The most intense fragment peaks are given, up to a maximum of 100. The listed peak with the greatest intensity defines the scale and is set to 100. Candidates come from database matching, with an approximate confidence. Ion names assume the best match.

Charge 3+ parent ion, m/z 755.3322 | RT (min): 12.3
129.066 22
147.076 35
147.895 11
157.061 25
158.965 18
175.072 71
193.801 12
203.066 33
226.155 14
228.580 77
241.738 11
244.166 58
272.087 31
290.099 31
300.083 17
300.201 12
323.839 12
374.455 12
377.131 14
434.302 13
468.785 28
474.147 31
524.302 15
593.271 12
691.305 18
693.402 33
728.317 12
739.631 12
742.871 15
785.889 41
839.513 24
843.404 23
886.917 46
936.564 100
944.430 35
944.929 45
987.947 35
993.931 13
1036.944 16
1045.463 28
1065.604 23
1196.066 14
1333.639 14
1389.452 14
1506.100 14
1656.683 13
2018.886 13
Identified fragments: 147.076 -> a2, 157.061 -> b2-H2O, 175.072 -> b2, 203.066 -> SD internal, 226.155 -> y2-H2O, 244.166 -> y2, 272.087 -> b3-H2O, 290.099 -> b3, 377.131 -> b4, 468.785 -> y8²⁺, 474.147 -> b5-H2O, 524.302 -> y9-H2O²⁺, 693.402 -> PPKNQK internal, 785.889 -> y14²⁺, 839.513 -> y7, 843.404 -> y15²⁺, 886.917 -> y16²⁺, 936.564 -> y8, 944.430 -> y17²⁺, 944.929 -> y17²⁺+i, 987.947 -> y18²⁺, 1036.944 -> y19-NH3²⁺, 1045.463 -> y19²⁺, 1065.604 -> y9
Leading candidate: SSDSDSDSSSEDEPPKNQKPK (confidence 99%)
Mods: none
Chemical formula: C89H142N26O43
Bond coverage: 10 of 20
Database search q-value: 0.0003
Protein match: Nucleolar and coiled-body phosphoprotein 1 (NOLC1, Q14978)
Observed mass: 2262.975 Da
Order not fixed by the main ion series: S8-D12, P15-K19, P20-K21

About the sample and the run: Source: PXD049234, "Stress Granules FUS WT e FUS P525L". Source organism: Homo sapiens. The sample: material: stress granule immunoprecipitate; genotype: FUS wild type; treatment: anti-GFP pull-down (GFP-G3BP1); stress: sodium arsenite 0.5 mM. Protease for the digest: trypsin. The measurements used Orbitrap Exploris 480 as the mass spectrometer and HCD for fragmentation.